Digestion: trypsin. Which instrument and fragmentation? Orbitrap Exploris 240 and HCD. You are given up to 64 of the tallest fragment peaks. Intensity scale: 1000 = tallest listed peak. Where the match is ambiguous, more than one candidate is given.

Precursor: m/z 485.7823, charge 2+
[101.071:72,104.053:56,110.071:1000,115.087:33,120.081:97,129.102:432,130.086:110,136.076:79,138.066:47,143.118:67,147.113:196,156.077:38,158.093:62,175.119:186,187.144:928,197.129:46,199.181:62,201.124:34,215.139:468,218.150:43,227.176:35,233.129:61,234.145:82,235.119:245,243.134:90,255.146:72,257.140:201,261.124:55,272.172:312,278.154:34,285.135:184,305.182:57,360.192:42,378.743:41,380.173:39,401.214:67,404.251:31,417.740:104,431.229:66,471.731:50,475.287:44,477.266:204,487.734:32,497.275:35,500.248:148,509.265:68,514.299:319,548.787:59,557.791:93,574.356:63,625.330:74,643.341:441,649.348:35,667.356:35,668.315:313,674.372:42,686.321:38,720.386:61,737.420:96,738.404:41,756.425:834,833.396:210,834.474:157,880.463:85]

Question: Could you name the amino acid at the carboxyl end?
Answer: Arginine (R)

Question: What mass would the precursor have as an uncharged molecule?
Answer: The value is 969.550 Da, the product of (m/z − 1.00728) and 2.

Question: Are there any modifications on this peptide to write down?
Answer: Negative.

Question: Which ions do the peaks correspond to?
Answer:
mz,ion
175.119,y(1)
272.172,y(2)
401.214,y(3)
514.299,y(4)
643.341,y(5)
756.425,y(6)
215.139,b(2)
158.093,y(1)-NH3
255.146,y(2)-NH3
497.275,y(4)-NH3
625.330,y(5)-H2O
197.129,b(2)-H2O
187.144,a(2)
477.266,p-NH3²⁺
199.181,internal LL-CO
227.176,internal LL
243.134,internal LE

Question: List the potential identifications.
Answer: TLLELEPR
Confidence in the match: secure, 99%
Also possible: n/a

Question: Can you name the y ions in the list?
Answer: y1, y2, y3, y4, y5 and y6.

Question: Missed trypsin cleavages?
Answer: No.

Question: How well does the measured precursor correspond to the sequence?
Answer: Theoretical m/z 485.7820; mass error +0.6 ppm.

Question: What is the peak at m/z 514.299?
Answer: The ion y(4) accounts for m/z 514.299: the last 4 residues (LEPR), charge 1+.